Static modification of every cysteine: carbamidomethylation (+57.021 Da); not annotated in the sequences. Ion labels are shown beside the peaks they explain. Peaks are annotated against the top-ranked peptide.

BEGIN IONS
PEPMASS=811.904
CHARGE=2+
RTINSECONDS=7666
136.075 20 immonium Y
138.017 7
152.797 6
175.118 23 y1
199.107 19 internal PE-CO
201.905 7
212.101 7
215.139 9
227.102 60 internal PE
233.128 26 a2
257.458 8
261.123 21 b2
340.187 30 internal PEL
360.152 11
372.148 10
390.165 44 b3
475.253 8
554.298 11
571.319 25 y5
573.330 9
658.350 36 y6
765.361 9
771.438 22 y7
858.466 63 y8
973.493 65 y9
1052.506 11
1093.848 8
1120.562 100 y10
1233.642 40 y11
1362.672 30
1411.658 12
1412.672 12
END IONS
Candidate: YPELFDSLSPEAVR
Confidence: 0.99
Close rivals: none
Calculated mass: 1621.7988 Da | Explained intensity: 77% | Bond coverage: 9 of 13 | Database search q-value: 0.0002 | Source protein: Retinaldehyde-binding protein 1 (RLBP1, P12271) | Observed mass: 1621.793 Da | Peptide ends: one end was not made by the enzyme | Order not fixed by the main ion series: Y1-P2, P10-V13

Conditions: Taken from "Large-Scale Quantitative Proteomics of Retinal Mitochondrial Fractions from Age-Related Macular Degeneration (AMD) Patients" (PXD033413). organism=Homo sapiens. Conditions of this sample: material: retinal pigment epithelium, organelle-enriched fraction; clinical group: early AMD (Minnesota Grading System stage 2). For digestion, trypsin was used. What were the spectra measured on? Orbitrap Fusion Lumos.